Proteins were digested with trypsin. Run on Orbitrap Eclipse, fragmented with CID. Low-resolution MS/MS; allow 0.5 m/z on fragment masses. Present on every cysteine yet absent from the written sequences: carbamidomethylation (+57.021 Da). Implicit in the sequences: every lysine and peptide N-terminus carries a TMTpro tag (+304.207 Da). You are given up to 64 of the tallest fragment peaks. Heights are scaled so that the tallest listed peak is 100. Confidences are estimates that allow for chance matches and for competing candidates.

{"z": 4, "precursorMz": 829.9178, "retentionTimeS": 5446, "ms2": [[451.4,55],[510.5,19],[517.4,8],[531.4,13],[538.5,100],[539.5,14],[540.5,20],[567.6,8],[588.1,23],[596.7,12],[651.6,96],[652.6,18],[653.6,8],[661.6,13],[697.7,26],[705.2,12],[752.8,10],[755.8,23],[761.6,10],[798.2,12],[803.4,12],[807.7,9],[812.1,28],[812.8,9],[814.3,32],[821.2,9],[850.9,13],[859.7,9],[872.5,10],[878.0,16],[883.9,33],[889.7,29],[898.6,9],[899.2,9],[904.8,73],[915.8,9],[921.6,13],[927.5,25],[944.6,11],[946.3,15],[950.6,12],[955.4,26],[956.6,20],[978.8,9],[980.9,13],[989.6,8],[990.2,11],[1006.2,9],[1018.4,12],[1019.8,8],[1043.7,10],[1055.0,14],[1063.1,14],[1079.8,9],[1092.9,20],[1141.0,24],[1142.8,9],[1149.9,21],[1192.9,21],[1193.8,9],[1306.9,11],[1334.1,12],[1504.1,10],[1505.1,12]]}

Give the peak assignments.
451.4,y1 +K
538.5,y2 +S
651.6,y3 +L
807.7,y5 +GV
1019.8,y7 +PD
510.5,y7++
567.6,y8++ +N
661.6,y10++ +GM
705.2,y11++ +S
755.8,y12++ +T
898.6,y15++ +TNA
1006.2,y17++ +SQ
1063.1,y18++ +N
1079.8,b7
1192.9,b8 +L
1306.9,b9 +N
904.8,b14++
955.4,b15++ +T
1092.9,b18++ +SGM
1149.9,b19++ +N
1334.1,b23++
946.3,b15-H2O++
539.5,y2 M+1
652.6,y3 M+1
1193.8,b8 M+1

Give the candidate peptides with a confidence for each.
VDSEENTLNSQTNATSGMNPDGVLSK
How sure: near certain, 99%

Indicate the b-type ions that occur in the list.
b7, b8, b9, b14, b15, b18, b19 and b23.

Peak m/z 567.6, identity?
m/z 567.6 = y8++; the last 8 residues (NPDGVLSK), charge 2+.

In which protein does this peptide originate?
Disks large-associated protein 5 (DLGAP5, Q15398), residues 264 to 289.

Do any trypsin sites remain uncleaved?
No, none.